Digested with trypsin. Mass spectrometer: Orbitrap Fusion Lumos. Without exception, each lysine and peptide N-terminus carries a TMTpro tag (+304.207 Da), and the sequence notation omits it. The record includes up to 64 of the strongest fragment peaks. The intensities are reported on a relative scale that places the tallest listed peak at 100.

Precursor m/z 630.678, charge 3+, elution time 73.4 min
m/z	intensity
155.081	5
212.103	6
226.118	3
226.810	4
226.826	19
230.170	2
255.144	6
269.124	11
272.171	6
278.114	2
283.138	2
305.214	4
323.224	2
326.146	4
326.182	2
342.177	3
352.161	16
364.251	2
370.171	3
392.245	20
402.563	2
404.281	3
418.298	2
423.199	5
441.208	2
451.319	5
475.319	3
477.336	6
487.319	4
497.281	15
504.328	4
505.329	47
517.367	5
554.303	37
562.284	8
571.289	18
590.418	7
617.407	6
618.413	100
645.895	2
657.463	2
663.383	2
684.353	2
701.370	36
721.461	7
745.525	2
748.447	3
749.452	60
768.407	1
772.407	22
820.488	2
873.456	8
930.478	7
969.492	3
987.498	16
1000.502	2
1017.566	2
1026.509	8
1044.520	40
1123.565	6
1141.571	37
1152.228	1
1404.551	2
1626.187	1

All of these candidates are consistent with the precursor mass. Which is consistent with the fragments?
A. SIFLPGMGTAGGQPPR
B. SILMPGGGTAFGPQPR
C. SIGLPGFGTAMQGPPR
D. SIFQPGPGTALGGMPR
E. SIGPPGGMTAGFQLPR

Candidate B: SILMPGGGTAFGPQPR.

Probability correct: 99%
Peak labels:
ion	m/z
b3	618.413
b4	749.452
b2	505.329
y11	1044.520
y5	554.303
y12	1141.571
y6	701.370
y7	772.407
b1	392.245
y12++	571.289
y10	987.498
y4	497.281
internal-PGGG	269.124
y12-H2O++	562.284
y8	873.456
y11-H2O	1026.509
a4	721.461
a3	590.418
y9	930.478
y2	272.171
internal-PGG	212.103
y12-H2O	1123.565
y2-NH3	255.144
a2	477.336
internal-PG	155.081
b2-H2O	487.319
cleaved tag	305.214
internal-PGGGT	370.171
internal-PQ	226.118
y10-H2O	969.492
internal-PGGGTA	441.208
internal-GPQ	283.138
a1	364.251
b8	1017.566